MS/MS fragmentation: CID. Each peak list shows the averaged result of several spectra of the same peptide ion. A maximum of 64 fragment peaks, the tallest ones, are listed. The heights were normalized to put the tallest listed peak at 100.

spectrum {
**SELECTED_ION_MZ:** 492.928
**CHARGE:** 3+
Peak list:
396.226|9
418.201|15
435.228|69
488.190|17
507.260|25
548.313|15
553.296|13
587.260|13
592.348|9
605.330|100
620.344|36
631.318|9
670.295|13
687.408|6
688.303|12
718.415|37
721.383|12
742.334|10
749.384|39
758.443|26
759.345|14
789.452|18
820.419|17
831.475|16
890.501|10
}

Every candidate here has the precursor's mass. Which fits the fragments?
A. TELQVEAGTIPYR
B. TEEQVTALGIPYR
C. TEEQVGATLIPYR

The answer is B. b and y ions matched: 2 for A, 10 for B and 5 for C.

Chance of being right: 99%
Fragment matches: 435.23 -> y3 | 548.31 -> y4 | 605.33 -> y5 | 718.42 -> y6 | 789.45 -> y7 | 890.50 -> y8 | 488.19 -> b4 | 587.26 -> b5 | 688.30 -> b6 | 759.35 -> b7 | 418.20 -> y3-NH3 | 670.30 -> b6-H2O